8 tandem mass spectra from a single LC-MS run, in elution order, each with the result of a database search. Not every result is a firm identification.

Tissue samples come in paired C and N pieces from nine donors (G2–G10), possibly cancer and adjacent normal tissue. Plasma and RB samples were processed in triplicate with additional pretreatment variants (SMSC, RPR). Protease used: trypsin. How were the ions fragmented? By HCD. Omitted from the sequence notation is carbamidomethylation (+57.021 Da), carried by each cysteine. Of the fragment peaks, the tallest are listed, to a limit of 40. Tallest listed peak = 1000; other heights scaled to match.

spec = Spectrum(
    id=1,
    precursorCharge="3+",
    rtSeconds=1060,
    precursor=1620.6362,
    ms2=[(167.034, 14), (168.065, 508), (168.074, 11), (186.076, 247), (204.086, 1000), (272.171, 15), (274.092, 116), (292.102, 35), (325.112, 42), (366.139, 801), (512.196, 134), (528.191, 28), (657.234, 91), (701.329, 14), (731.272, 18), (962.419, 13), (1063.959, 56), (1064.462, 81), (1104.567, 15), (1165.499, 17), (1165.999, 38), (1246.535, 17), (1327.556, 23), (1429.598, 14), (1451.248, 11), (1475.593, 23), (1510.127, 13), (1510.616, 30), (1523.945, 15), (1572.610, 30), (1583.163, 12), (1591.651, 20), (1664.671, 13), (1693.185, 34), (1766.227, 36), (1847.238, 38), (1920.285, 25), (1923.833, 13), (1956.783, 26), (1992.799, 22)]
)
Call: not identified

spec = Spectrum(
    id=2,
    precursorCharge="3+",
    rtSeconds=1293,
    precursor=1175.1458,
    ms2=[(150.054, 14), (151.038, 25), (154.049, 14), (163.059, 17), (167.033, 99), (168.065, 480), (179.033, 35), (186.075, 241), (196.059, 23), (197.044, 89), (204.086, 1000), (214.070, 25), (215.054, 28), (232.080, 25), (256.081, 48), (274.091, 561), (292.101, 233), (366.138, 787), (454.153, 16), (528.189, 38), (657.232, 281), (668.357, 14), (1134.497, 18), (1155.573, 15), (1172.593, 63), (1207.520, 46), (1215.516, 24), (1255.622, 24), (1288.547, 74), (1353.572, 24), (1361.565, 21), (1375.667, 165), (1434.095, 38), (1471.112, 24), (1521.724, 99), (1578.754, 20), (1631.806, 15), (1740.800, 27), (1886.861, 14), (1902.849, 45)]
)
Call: unknown

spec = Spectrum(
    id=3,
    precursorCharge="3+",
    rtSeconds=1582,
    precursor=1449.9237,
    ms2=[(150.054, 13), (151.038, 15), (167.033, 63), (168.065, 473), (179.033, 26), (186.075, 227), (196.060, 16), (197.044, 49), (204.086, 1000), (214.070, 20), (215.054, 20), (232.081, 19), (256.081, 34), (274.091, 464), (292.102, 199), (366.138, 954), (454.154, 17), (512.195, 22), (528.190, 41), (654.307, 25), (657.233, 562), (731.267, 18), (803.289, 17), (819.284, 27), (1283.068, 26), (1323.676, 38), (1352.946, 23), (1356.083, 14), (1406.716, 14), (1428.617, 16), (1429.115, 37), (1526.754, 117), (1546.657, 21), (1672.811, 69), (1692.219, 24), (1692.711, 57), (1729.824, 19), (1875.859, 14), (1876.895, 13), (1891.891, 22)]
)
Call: no confident match

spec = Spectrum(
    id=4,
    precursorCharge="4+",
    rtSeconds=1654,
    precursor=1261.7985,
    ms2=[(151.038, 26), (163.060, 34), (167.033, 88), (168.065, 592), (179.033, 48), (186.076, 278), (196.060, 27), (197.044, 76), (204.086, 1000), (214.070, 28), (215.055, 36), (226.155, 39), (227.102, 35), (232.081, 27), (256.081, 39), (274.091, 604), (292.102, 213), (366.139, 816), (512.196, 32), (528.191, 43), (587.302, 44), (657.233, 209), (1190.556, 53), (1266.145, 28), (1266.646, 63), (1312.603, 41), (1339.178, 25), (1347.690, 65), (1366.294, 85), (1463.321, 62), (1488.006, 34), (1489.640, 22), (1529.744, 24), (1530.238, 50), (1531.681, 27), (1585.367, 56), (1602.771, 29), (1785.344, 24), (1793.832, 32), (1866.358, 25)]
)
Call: no peptide assigned

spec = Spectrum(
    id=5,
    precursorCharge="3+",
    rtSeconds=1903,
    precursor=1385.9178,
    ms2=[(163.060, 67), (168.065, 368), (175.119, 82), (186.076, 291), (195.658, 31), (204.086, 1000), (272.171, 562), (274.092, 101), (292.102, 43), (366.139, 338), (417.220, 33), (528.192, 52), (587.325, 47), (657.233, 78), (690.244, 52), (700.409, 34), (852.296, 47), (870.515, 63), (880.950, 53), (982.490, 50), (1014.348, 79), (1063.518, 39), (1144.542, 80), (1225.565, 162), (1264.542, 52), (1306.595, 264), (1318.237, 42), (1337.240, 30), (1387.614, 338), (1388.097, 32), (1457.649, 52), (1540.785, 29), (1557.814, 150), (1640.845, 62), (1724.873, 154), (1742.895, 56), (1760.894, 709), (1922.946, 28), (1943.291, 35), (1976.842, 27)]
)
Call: NMSNQLGLLAVNQR with an N-glycan of about 2596 Da, composition not settled, taking the precursor as the M+2 isotope peak (prob. 90%)
Peak assignments: 168.065 (HexNAc-2H2O), 175.119 (y1), 186.076 (HexNAc-H2O), 204.086 (HexNAc), 274.092 (NeuAc-H2O), 292.102 (NeuAc), 366.139 (HexHexNAc), 417.220 (y3), 528.192 (Hex2HexNAc), 587.325 (y5), 657.233 (HexHexNAcNeuAc), 700.409 (y6), 870.515 (y8), 880.950 (Y1²⁺), 982.490 (Y2²⁺), 1063.518 (Y3²⁺), 1144.542 (Y4²⁺), 1225.565 (Y5²⁺), 1557.814 (Y0), 1760.894 (Y1)

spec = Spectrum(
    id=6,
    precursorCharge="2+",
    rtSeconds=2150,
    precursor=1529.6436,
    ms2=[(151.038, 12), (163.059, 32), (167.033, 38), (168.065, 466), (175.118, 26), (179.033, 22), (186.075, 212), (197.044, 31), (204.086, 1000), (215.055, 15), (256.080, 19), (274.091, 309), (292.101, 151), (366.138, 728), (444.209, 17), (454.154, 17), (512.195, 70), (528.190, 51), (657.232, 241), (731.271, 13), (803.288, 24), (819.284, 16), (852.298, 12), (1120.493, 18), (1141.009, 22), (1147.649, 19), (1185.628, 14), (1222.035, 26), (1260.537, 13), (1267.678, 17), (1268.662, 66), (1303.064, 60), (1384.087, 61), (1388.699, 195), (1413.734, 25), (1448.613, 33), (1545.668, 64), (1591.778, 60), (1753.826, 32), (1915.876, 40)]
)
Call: no peptide assigned

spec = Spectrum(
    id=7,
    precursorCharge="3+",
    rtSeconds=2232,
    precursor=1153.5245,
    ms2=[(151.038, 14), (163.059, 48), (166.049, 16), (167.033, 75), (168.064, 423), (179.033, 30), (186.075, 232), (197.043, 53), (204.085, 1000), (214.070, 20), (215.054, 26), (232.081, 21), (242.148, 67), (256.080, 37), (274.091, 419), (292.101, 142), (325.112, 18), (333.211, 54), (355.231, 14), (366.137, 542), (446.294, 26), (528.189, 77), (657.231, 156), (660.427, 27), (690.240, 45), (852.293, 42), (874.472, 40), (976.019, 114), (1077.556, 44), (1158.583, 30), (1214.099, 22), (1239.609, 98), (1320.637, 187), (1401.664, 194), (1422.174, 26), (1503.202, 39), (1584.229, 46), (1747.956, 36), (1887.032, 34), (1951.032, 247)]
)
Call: LQLSNGN[Glycan:HexNAc3Hex5NeuAc1]M[Oxidation]TLTLLSVK (prob. 90%)
Order not shown by the fragments: L1-Q2, S4-L10, T11-L12, S14-K16
Peak assignments: 168.064 (HexNAc-2H2O), 186.075 (HexNAc-H2O), 204.085 (HexNAc), 242.148 (b2), 274.091 (NeuAc-H2O), 292.101 (NeuAc), 333.211 (y3), 355.231 (b3), 366.137 (HexHexNAc), 446.294 (y4), 528.189 (Hex2HexNAc), 657.231 (HexHexNAcNeuAc), 660.427 (y6), 874.472 (Y0²⁺), 976.019 (Y1²⁺), 1077.556 (Y2²⁺), 1158.583 (Y3²⁺), 1239.609 (Y4²⁺), 1320.637 (Y5²⁺), 1747.956 (Y0), 1951.032 (Y1)

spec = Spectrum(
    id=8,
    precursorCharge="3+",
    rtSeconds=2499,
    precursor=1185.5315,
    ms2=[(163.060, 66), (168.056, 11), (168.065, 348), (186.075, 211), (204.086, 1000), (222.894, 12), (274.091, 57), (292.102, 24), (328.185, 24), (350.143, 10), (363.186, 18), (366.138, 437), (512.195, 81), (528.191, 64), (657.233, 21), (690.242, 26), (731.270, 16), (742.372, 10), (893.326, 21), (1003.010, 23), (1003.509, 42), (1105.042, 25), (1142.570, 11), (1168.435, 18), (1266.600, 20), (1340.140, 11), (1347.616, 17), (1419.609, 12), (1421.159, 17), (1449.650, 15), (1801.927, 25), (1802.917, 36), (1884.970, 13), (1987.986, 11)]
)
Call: VIDLWDLAQSANLTDK carrying about 1753 Da of N-glycan of unsettled composition (prob. 90%)
Peak assignments: 168.065 (HexNAc-2H2O), 186.075 (HexNAc-H2O), 204.086 (HexNAc), 328.185 (b3), 363.186 (y3), 366.138 (HexHexNAc), 512.195 (HexHexNAcFuc), 528.191 (Hex2HexNAc), 742.372 (b6), 1003.010 (Y1²⁺), 1003.509 (Y1²⁺ isotope), 1266.600 (Y4²⁺), 1347.616 (Y5²⁺), 1801.927 (Y0), 1802.917 (Y0 isotope)